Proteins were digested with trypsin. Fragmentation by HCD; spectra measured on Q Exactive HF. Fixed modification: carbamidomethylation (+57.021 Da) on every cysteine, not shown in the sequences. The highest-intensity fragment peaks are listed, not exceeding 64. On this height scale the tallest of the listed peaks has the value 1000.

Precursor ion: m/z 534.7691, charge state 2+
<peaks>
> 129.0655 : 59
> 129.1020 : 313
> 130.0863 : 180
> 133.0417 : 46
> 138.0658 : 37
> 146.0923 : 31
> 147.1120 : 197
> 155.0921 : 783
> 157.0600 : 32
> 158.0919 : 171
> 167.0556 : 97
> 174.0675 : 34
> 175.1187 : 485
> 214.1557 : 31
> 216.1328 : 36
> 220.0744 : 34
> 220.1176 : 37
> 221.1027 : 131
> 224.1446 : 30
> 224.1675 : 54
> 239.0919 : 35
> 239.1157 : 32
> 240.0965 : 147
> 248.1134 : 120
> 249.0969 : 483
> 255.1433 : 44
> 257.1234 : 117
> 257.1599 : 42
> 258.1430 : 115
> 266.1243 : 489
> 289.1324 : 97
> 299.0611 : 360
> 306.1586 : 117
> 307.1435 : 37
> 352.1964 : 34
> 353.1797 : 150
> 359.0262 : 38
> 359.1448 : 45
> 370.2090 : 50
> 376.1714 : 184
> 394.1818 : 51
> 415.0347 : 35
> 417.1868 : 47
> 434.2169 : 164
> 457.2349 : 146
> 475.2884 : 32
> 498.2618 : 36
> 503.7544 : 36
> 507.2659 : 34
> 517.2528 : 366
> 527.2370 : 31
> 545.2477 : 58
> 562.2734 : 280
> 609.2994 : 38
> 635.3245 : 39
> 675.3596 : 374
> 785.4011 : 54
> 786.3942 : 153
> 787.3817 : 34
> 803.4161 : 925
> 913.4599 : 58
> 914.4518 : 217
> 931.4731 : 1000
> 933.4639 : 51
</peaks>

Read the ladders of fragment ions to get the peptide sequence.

The precursor sits at m/z 534.7691 with charge 2+, so the neutral mass is 1067.524 Da.

y series, C-terminal residue first, counted from water plus a proton (19.018):
y1 175.1187: +156.1009 = R
y2 306.1586: +131.0399 = M
y3 434.2169: +128.0583 = Q
y4 562.2734: +128.0565 = Q
y5 675.3596: +113.0862 = L/I
y6 803.4161: +128.0565 = Q
y7 931.4731: +128.0570 = Q
Subtract the last y ion from the whole peptide (MH+): 137.06 = H

Series: b; read from: N-terminus; start: a proton (1.007):
b2 266.1243: +265.1170 = a gap that may be H + Q (this step gives no order)
b3 394.1818: +128.0575 = Q
b4 507.2659: +113.0841 = L/I
b5 635.3245: +128.0586 = Q
Delta (MH+ - H2O - last b): 415.20 = a stretch of undetermined residues

HQQLQQMR is the matched peptide, and its calculated mass is 1067.529 Da. The ladders do not distinguish L from I.

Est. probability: 0.99
Fragment ions: y7 = 931.4731, y6 = 803.4161, b2 = 266.1243, y1 = 175.1187, b2-NH3 = 249.0969, y5 = 675.3596, y4 = 562.2734, y7-NH3 = 914.4518, b3-H2O = 376.1714, y1-NH3 = 158.0919, y3 = 434.2169, y6-NH3 = 786.3942, b2-H2O = 248.1134, int QQ = 257.1234, y2 = 306.1586, y2-NH3 = 289.1324, y4-NH3 = 545.2477, b3 = 394.1818, int QQL = 370.2090, y3-NH3 = 417.1868, b5 = 635.3245, int QQLQ = 498.2618, b4 = 507.2659